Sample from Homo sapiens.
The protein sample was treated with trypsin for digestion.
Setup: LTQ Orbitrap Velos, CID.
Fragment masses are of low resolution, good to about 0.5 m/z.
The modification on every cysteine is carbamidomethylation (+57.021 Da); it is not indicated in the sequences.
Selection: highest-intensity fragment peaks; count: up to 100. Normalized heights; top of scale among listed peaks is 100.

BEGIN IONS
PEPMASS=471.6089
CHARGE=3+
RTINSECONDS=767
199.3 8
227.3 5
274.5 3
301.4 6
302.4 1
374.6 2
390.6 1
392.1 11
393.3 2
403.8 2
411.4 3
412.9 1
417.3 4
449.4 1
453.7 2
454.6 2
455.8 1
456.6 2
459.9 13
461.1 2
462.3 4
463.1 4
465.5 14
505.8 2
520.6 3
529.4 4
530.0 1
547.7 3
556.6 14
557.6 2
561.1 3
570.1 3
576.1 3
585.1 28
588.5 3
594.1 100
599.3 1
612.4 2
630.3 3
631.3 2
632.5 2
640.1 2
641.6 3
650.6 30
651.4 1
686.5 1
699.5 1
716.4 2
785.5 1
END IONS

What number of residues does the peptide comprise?
Number of residues: 11.

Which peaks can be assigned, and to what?
y7(2+) (465.5) | y8(2+) +Q (529.4) | y9(2+) +E (594.1) | y10(2+) +L (650.6) | b2 +LL (227.3) | y9-H2O(2+) (585.1) | a2 (199.3)

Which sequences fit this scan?
LLEQYK(+6)EESK(+6)K(+6)
Confidence in the match: 0.99

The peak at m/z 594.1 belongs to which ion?
m/z 594.1 is due to y9(2+), that is, the last 9 residues (EQYKEESKK), charge 2+.